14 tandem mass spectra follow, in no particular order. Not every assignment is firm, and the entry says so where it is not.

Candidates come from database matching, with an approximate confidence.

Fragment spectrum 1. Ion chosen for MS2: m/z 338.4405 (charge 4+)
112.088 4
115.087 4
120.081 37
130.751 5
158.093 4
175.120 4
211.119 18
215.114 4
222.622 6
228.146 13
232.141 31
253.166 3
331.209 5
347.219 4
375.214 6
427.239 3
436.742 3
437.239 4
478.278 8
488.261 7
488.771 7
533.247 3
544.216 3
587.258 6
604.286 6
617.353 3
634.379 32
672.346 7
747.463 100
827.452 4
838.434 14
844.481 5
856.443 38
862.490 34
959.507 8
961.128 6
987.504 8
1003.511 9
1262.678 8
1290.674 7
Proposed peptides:
1. ARFNDLRFVGR (0.99)
Modifications: none
Molecular formula: C60H95N21O15
Calculated mass: 1349.7317 Da
Matched intensity: 84%
Matched peaks:
112.088 4 R-17 immonium
115.087 4 ?
120.081 37 F immonium
130.751 5 ?
158.093 4 y1-17
175.120 4 y1
211.119 18 b2-17
215.114 4 y2-17
222.622 6 ?
228.146 13 b2
232.141 31 y2
253.166 3 ?
331.209 5 y3
347.219 4 a3
375.214 6 b3
427.239 3 y10^3
436.742 3 ?
437.239 4 b7^2
478.278 8 y4
488.261 7 ?
488.771 7 y8^2
533.247 3 int RFND
544.216 3 ?
587.258 6 b5-17
604.286 6 b5
617.353 3 y5-17
634.379 32 y5
672.346 7 ?
747.463 100 y6
827.452 4 ?
838.434 14 ?
844.481 5 y7-18
856.443 38 b7-17
862.490 34 y7
959.507 8 y8-17
961.128 6 ?
987.504 8 ?
1003.511 9 b8-17
1262.678 8 y10-17
1290.674 7 ?

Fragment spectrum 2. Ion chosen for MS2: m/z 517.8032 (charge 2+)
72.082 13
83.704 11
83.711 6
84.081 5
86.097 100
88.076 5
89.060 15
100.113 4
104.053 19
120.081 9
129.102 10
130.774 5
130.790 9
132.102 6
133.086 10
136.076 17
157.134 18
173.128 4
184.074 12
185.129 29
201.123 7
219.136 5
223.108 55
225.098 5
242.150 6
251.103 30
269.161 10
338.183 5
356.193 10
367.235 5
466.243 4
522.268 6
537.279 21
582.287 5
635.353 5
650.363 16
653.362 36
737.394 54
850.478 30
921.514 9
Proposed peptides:
1. IAISLAQRY (0.99)
Modifications: none
Molecular formula: C47H79N13O13
Calculated mass: 1033.5920 Da
Matched intensity: 51%
Matched peaks:
72.082 13 ?
83.704 11 ?
83.711 6 ?
84.081 5 ?
86.097 100 L/I immonium
88.076 5 ?
89.060 15 ?
100.113 4 ?
104.053 19 ?
120.081 9 ?
129.102 10 ?
130.774 5 ?
130.790 9 ?
132.102 6 ?
133.086 10 ?
136.076 17 Y immonium
157.134 18 a2
173.128 4 int IS-28
184.074 12 ?
185.129 29 b2
201.123 7 int IS
219.136 5 ?
223.108 55 ?
225.098 5 ?
242.150 6 ?
251.103 30 ?
269.161 10 ?
338.183 5 y2
356.193 10 ?
367.235 5 b4-18
466.243 4 y3
522.268 6 ?
537.279 21 y4
582.287 5 ?
635.353 5 ?
650.363 16 y5
653.362 36 ?
737.394 54 y6
850.478 30 y7
921.514 9 y8

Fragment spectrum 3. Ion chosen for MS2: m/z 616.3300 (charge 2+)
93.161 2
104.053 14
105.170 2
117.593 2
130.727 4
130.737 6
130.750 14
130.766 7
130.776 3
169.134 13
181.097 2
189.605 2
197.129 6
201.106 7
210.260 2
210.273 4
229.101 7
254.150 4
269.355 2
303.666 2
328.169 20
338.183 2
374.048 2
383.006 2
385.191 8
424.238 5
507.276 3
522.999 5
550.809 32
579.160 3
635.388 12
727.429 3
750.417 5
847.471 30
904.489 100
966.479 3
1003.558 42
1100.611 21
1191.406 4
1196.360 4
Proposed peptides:
1. MPVGPDAILRY (0.99)
Modifications: none
Molecular formula: C56H90N14O15S
Calculated mass: 1230.6431 Da
Matched intensity: 80%
Matched peaks:
93.161 2 ?
104.053 14 M immonium
105.170 2 ?
117.593 2 ?
130.727 4 ?
130.737 6 ?
130.750 14 ?
130.766 7 ?
130.776 3 ?
169.134 13 int PV-28
181.097 2 ?
189.605 2 ?
197.129 6 int PV
201.106 7 a2
210.260 2 ?
210.273 4 ?
229.101 7 b2
254.150 4 int PVG
269.355 2 ?
303.666 2 ?
328.169 20 b3
338.183 2 y2
374.048 2 ?
383.006 2 ?
385.191 8 b4
424.238 5 y7^2
507.276 3 ?
522.999 5 ?
550.809 32 y10^2
579.160 3 ?
635.388 12 y5
727.429 3 ?
750.417 5 y6
847.471 30 y7
904.489 100 y8
966.479 3 ?
1003.558 42 y9
1100.611 21 y10
1191.406 4 ?
1196.360 4 ?

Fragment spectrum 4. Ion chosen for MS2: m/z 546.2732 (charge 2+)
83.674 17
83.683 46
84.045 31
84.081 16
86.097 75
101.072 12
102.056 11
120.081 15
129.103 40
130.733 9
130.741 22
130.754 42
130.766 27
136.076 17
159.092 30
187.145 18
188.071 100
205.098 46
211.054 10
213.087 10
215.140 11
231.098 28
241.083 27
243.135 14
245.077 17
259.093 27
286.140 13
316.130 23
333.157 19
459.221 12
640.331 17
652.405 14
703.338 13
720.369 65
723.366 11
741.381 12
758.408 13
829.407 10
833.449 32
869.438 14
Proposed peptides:
1. EELSKATQW (0.99)
Modifications: none
Molecular formula: C48H74N12O17
Calculated mass: 1090.5295 Da
Matched intensity: 53%
Matched peaks:
83.674 17 ?
83.683 46 ?
84.045 31 E-18 immonium
84.081 16 K-17 immonium
86.097 75 L/I immonium
101.072 12 Q immonium
102.056 11 a1
120.081 15 ?
129.103 40 ?
130.733 9 ?
130.741 22 ?
130.754 42 ?
130.766 27 ?
136.076 17 ?
159.092 30 W immonium
187.145 18 ?
188.071 100 ?
205.098 46 y1
211.054 10 ?
213.087 10 ?
215.140 11 int EL-28
231.098 28 a2
241.083 27 b2-18
243.135 14 int EL
245.077 17 ?
259.093 27 b2
286.140 13 ?
316.130 23 y2-17
333.157 19 y2
459.221 12 ?
640.331 17 b6-18
652.405 14 ?
703.338 13 y6-17
720.369 65 y6
723.366 11 ?
741.381 12 b7-18
758.408 13 ?
829.407 10 ?
833.449 32 y7
869.438 14 b8-18

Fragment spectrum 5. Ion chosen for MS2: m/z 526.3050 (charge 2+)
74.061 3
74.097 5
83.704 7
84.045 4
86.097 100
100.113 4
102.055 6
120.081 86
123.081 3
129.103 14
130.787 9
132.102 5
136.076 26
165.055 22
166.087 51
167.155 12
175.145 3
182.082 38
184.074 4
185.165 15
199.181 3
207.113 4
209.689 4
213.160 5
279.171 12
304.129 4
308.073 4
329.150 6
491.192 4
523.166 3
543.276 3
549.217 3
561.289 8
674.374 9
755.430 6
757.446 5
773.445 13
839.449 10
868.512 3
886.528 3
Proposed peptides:
1. VLKTTTELF (0.90)
Modifications: none
Molecular formula: C49H82N10O15
Calculated mass: 1050.5961 Da
Matched intensity: 60%
Matched peaks:
74.061 3 T immonium
74.097 5 ?
83.704 7 ?
84.045 4 E-18 immonium
86.097 100 L/I immonium
100.113 4 ?
102.055 6 E immonium
120.081 86 F immonium
123.081 3 ?
129.103 14 ?
130.787 9 ?
132.102 5 ?
136.076 26 ?
165.055 22 ?
166.087 51 y1
167.155 12 ?
175.145 3 ?
182.082 38 ?
184.074 4 ?
185.165 15 a2
199.181 3 ?
207.113 4 ?
209.689 4 ?
213.160 5 b2
279.171 12 y2
304.129 4 ?
308.073 4 ?
329.150 6 ?
491.192 4 ?
523.166 3 ?
543.276 3 ?
549.217 3 ?
561.289 8 ?
674.374 9 ?
755.430 6 b7-18
757.446 5 ?
773.445 13 b7
839.449 10 y7
868.512 3 b8-18
886.528 3 b8

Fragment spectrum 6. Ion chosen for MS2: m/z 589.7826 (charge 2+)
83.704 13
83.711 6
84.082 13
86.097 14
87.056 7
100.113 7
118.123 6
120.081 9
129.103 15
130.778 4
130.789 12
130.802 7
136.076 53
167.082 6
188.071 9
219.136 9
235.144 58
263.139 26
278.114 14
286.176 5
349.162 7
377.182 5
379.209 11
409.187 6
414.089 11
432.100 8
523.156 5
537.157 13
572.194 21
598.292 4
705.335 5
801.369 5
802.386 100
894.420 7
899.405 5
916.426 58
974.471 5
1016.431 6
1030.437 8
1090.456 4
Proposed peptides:
1. VYNPTRNEW (0.99)
Modifications: none
Molecular formula: C53H75N15O16
Calculated mass: 1177.5516 Da
Matched intensity: 58%
Matched peaks:
83.704 13 ?
83.711 6 ?
84.082 13 ?
86.097 14 ?
87.056 7 N immonium
100.113 7 ?
118.123 6 ?
120.081 9 ?
129.103 15 ?
130.778 4 ?
130.789 12 ?
130.802 7 ?
136.076 53 Y immonium
167.082 6 ?
188.071 9 ?
219.136 9 ?
235.144 58 a2
263.139 26 b2
278.114 14 int YN
286.176 5 ?
349.162 7 ?
377.182 5 b3
379.209 11 ?
409.187 6 ?
414.089 11 ?
432.100 8 ?
523.156 5 ?
537.157 13 ?
572.194 21 ?
598.292 4 int PTRNE
705.335 5 y5
801.369 5 ?
802.386 100 y6
894.420 7 ?
899.405 5 y7-17
916.426 58 y7
974.471 5 b8
1016.431 6 ?
1030.437 8 ?
1090.456 4 ?

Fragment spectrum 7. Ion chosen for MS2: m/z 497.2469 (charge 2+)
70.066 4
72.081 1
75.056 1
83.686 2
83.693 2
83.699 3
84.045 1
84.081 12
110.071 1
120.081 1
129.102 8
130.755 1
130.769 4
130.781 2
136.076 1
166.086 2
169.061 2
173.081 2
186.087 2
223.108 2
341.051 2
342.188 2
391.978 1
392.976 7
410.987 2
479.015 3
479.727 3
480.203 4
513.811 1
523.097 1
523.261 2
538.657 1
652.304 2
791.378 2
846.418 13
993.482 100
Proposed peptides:
1. GQREGSRGF (0.90)
Modifications: none
Molecular formula: C40H64N16O14
Calculated mass: 992.4788 Da
Matched intensity: 59%
Matched peaks:
70.066 4 ?
72.081 1 ?
75.056 1 ?
83.686 2 ?
83.693 2 ?
83.699 3 ?
84.045 1 E-18 immonium
84.081 12 ?
110.071 1 ?
120.081 1 F immonium
129.102 8 ?
130.755 1 ?
130.769 4 ?
130.781 2 ?
136.076 1 ?
166.086 2 y1
169.061 2 b2-17
173.081 2 ?
186.087 2 b2
223.108 2 y2
341.051 2 ?
342.188 2 b3
391.978 1 ?
392.976 7 ?
410.987 2 ?
479.015 3 ?
479.727 3 ?
480.203 4 ?
513.811 1 ?
523.097 1 ?
523.261 2 y5
538.657 1 ?
652.304 2 y6
791.378 2 y7-17
846.418 13 ?
993.482 100 prec

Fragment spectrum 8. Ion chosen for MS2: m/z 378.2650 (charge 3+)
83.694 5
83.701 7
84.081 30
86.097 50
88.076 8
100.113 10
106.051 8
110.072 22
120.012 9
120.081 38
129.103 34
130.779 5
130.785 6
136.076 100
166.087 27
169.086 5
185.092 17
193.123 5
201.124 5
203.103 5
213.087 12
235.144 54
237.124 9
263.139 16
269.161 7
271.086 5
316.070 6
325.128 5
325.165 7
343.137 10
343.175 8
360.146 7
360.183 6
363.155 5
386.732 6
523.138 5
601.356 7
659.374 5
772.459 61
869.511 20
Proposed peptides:
1. VYLKKLKKL (0.50)
Matched peaks:
83.694 5 ?
83.701 7 ?
84.081 30 K-17 immonium
86.097 50 L/I immonium
88.076 8 ?
100.113 10 ?
106.051 8 ?
110.072 22 ?
120.012 9 ?
120.081 38 ?
129.103 34 ?
130.779 5 ?
130.785 6 ?
136.076 100 Y immonium
166.087 27 ?
169.086 5 ?
185.092 17 ?
193.123 5 ?
201.124 5 ?
203.103 5 ?
213.087 12 ?
235.144 54 a2
237.124 9 ?
263.139 16 b2
269.161 7 ?
271.086 5 ?
316.070 6 ?
325.128 5 ?
325.165 7 ?
343.137 10 ?
343.175 8 ?
360.146 7 ?
360.183 6 ?
363.155 5 ?
386.732 6 ?
523.138 5 ?
601.356 7 ?
659.374 5 ?
772.459 61 ?
869.511 20 ?

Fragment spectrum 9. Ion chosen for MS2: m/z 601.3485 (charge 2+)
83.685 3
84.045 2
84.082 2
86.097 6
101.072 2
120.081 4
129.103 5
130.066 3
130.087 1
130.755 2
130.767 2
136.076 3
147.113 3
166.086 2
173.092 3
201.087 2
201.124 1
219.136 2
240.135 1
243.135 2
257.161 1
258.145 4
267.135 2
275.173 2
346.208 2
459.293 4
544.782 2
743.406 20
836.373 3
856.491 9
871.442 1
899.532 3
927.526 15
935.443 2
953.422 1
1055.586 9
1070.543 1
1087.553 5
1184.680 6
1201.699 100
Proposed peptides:
1. SRISLADIAQK (0.90)
Modifications: none
Molecular formula: C51H92N16O17
Calculated mass: 1200.6826 Da
Matched intensity: 78%
Matched peaks:
83.685 3 ?
84.045 2 Q-17 immonium
84.082 2 K-17 immonium
86.097 6 L/I immonium
101.072 2 Q immonium
120.081 4 ?
129.103 5 y1-18
130.066 3 ?
130.087 1 y1-17
130.755 2 ?
130.767 2 ?
136.076 3 ?
147.113 3 y1
166.086 2 ?
173.092 3 ?
201.087 2 ?
201.124 1 ?
219.136 2 ?
240.135 1 ?
243.135 2 ?
257.161 1 y2-18
258.145 4 y2-17
267.135 2 ?
275.173 2 y2
346.208 2 y3
459.293 4 y4
544.782 2 ?
743.406 20 b7
836.373 3 ?
856.491 9 b8
871.442 1 ?
899.532 3 a9
927.526 15 b9
935.443 2 ?
953.422 1 ?
1055.586 9 b10
1070.543 1 ?
1087.553 5 ?
1184.680 6 ?
1201.699 100 prec

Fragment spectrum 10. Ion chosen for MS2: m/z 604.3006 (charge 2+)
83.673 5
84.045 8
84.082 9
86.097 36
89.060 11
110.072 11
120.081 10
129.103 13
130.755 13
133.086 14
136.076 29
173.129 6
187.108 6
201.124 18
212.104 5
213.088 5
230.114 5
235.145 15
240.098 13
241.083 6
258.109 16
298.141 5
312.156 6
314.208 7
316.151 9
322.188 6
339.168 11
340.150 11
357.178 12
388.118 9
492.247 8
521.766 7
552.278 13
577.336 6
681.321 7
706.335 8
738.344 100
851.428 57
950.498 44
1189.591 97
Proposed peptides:
1. QEVLGETERF (0.99)
Modifications: none
Molecular formula: C52H82N14O19
Calculated mass: 1206.5881 Da
Matched intensity: 53%
Matched peaks:
83.673 5 ?
84.045 8 E-18 immonium
84.082 9 ?
86.097 36 L/I immonium
89.060 11 ?
110.072 11 ?
120.081 10 F immonium
129.103 13 ?
130.755 13 ?
133.086 14 ?
136.076 29 ?
173.129 6 ?
187.108 6 ?
201.124 18 ?
212.104 5 ?
213.088 5 ?
230.114 5 a2
235.145 15 ?
240.098 13 b2-18
241.083 6 b2-17
258.109 16 b2
298.141 5 ?
312.156 6 ?
314.208 7 ?
316.151 9 ?
322.188 6 y2
339.168 11 b3-18
340.150 11 b3-17
357.178 12 b3
388.118 9 ?
492.247 8 ?
521.766 7 b9^2
552.278 13 y4
577.336 6 ?
681.321 7 y5
706.335 8 ?
738.344 100 y6
851.428 57 y7
950.498 44 y8
1189.591 97 ?

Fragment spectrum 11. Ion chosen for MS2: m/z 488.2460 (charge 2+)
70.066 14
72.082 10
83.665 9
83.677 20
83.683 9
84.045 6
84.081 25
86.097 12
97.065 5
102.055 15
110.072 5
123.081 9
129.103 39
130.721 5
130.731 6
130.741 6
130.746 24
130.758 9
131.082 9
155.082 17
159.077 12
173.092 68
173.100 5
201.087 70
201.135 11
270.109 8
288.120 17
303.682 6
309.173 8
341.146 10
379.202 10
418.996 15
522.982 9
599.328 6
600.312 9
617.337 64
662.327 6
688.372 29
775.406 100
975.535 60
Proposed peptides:
1. AESAQSNRL (0.90)
Modifications: none
Molecular formula: C38H66N14O16
Calculated mass: 974.4781 Da
Matched intensity: 59%
Matched peaks:
70.066 14 ?
72.082 10 ?
83.665 9 ?
83.677 20 ?
83.683 9 ?
84.045 6 E-18 immonium
84.081 25 ?
86.097 12 L/I immonium
97.065 5 ?
102.055 15 E immonium
110.072 5 ?
123.081 9 ?
129.103 39 ?
130.721 5 ?
130.731 6 ?
130.741 6 ?
130.746 24 ?
130.758 9 ?
131.082 9 int SA-28
155.082 17 ?
159.077 12 int SA
173.092 68 a2
173.100 5 ?
201.087 70 b2
201.135 11 ?
270.109 8 b3-18
288.120 17 b3
303.682 6 ?
309.173 8 y5^2
341.146 10 b4-18
379.202 10 y7-18^2
418.996 15 ?
522.982 9 ?
599.328 6 y5-18
600.312 9 y5-17
617.337 64 y5
662.327 6 ?
688.372 29 y6
775.406 100 y7
975.535 60 ?

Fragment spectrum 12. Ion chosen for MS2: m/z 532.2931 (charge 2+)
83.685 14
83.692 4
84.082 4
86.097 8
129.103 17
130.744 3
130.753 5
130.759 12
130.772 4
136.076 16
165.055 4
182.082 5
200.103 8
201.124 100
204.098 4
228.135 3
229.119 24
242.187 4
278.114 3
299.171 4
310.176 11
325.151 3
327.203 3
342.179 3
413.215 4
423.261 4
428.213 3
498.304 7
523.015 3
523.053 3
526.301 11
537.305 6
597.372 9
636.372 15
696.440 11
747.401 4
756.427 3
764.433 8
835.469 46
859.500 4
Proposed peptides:
1. DIAQVNLKY (0.99)
Modifications: none
Molecular formula: C48H78N12O15
Calculated mass: 1062.5710 Da
Matched intensity: 70%
Matched peaks:
83.685 14 ?
83.692 4 ?
84.082 4 K-17 immonium
86.097 8 L/I immonium
129.103 17 ?
130.744 3 ?
130.753 5 ?
130.759 12 ?
130.772 4 ?
136.076 16 Y immonium
165.055 4 ?
182.082 5 y1
200.103 8 int AQ
201.124 100 a2
204.098 4 ?
228.135 3 int QV
229.119 24 b2
242.187 4 int LK
278.114 3 ?
299.171 4 int AQV
310.176 11 y2
325.151 3 ?
327.203 3 int VNL
342.179 3 int QVN
413.215 4 int AQVN
423.261 4 y3
428.213 3 b4
498.304 7 ?
523.015 3 ?
523.053 3 ?
526.301 11 ?
537.305 6 y4
597.372 9 ?
636.372 15 y5
696.440 11 ?
747.401 4 y6-17
756.427 3 ?
764.433 8 y6
835.469 46 y7
859.500 4 ?

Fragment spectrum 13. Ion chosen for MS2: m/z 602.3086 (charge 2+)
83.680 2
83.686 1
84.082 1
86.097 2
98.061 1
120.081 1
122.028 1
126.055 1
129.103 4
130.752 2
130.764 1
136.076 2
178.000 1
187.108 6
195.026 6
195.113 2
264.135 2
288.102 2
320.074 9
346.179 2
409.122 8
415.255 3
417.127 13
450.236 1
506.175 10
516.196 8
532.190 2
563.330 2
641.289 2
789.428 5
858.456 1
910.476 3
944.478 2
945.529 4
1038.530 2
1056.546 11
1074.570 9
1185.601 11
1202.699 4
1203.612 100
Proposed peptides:
1. EERPELRQF (0.99)
Modifications: none
Molecular formula: C52H82N16O17
Calculated mass: 1202.6044 Da
Matched intensity: 51%
Matched peaks:
83.680 2 ?
83.686 1 ?
84.082 1 ?
86.097 2 L/I immonium
98.061 1 ?
120.081 1 F immonium
122.028 1 ?
126.055 1 ?
129.103 4 ?
130.752 2 ?
130.764 1 ?
136.076 2 ?
178.000 1 ?
187.108 6 ?
195.026 6 ?
195.113 2 ?
264.135 2 ?
288.102 2 ?
320.074 9 ?
346.179 2 ?
409.122 8 ?
415.255 3 ?
417.127 13 ?
450.236 1 ?
506.175 10 ?
516.196 8 ?
532.190 2 ?
563.330 2 y4
641.289 2 b5
789.428 5 y6
858.456 1 ?
910.476 3 b7
944.478 2 ?
945.529 4 y7
1038.530 2 b8
1056.546 11 ?
1074.570 9 y8
1185.601 11 ?
1202.699 4 ?
1203.612 100 prec

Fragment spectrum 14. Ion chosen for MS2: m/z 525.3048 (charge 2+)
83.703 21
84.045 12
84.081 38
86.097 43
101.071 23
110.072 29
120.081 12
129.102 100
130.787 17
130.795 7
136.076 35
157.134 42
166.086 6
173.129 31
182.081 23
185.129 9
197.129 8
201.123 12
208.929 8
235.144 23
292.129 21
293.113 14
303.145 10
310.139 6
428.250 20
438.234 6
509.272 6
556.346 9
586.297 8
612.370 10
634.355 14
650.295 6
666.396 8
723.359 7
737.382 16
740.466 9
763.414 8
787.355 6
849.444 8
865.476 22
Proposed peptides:
1. ALKDLAKQY (0.99)
Modifications: none
Molecular formula: C48H80N12O14
Calculated mass: 1048.5917 Da
Matched intensity: 50%
Matched peaks:
83.703 21 ?
84.045 12 Q-17 immonium
84.081 38 K-17 immonium
86.097 43 L/I immonium
101.071 23 Q immonium
110.072 29 ?
120.081 12 ?
129.102 100 ?
130.787 17 ?
130.795 7 ?
136.076 35 Y immonium
157.134 42 a2
166.086 6 ?
173.129 31 ?
182.081 23 y1
185.129 9 b2
197.129 8 ?
201.123 12 ?
208.929 8 ?
235.144 23 ?
292.129 21 y2-18
293.113 14 y2-17
303.145 10 ?
310.139 6 y2
428.250 20 b4
438.234 6 y3
509.272 6 y4
556.346 9 ?
586.297 8 ?
612.370 10 b6
634.355 14 ?
650.295 6 ?
666.396 8 ?
723.359 7 ?
737.382 16 y6
740.466 9 b7
763.414 8 ?
787.355 6 ?
849.444 8 ?
865.476 22 y7

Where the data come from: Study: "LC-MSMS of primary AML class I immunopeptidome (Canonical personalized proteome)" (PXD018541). The sample was prepared from Homo sapiens. Data were acquired on peptides that had not been treated with a protease. Tandem mass spectra were obtained on Q Exactive HF.